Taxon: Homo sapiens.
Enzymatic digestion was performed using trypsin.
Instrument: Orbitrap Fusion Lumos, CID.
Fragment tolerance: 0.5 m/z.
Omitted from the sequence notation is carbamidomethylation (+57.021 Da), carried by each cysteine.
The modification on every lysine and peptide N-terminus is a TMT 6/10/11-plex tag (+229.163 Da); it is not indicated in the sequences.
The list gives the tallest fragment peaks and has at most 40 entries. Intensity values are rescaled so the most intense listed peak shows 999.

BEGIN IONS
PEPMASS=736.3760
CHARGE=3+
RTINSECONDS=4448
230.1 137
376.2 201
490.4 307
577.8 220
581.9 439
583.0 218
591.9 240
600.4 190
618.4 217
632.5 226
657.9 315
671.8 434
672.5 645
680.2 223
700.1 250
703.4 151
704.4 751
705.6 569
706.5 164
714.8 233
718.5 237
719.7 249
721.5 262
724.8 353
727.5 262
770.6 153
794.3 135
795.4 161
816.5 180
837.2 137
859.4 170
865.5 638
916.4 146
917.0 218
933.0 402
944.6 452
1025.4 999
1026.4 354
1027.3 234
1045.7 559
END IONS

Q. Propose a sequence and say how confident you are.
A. LWSSLQTHCCSQNK, very strong, 99%

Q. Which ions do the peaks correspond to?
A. 376.2 [y1], 490.4 [y2], 618.4 [y3], 865.5 [y5], 1025.4 [y6], 581.9 [y7(2+)], 632.5 [y8(2+)], 933.0 [y13(2+)], 703.4 [b4], 816.5 [b5], 944.6 [b6], 1045.7 [b7], 591.9 [b8(2+)], 671.8 [b9(2+)], 795.4 [b11(2+)], 859.4 [b12(2+)], 916.4 [b13(2+)], 600.4 [y3-18], 1026.4 [y6 13C]